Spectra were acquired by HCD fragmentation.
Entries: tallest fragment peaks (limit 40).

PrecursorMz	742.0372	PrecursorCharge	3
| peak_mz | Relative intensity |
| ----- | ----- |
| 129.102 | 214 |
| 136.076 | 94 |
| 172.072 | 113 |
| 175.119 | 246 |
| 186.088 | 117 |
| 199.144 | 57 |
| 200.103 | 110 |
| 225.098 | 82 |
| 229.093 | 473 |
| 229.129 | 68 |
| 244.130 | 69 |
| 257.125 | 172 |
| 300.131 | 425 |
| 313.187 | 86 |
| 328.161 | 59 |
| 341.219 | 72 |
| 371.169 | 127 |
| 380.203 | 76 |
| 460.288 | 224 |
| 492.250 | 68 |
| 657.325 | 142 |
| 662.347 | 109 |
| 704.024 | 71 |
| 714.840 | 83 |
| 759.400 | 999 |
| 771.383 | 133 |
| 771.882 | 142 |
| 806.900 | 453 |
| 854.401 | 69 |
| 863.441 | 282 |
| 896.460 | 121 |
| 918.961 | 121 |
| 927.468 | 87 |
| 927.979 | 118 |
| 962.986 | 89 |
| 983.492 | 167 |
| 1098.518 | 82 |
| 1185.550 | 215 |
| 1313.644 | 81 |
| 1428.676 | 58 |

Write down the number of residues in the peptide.
22 residues.

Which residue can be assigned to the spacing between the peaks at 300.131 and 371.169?
The separation is 71.038, consistent with alanine (A) at residue mass 71.037.

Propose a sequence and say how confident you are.
[+43.0058]-AGGAAQLALDKSDSHPSDALTR (confidence 0.99)

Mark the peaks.
y7	759.40
b3	229.09
y15^2	806.90
b4	300.13
y16^2	863.44
y1	175.12
y4	460.29
y11	1185.55
int GGAA	257.13
y9	983.49
y14^2+i	771.88
y12^2	657.33
y14^2	771.38
b5	371.17
y17-17^2	918.96
y8	896.46
int GGA	186.09
b2	172.07
int AQ	200.10
y6	662.35
y18^2	962.99
y17^2	927.47
int AQL	313.19
y13^2	714.84
int SH	225.10
y10	1098.52
y12	1313.64
y7^2	380.20
y21^3	704.02
int DK	244.13
y9^2	492.25
int GAAQ	328.16
y13	1428.68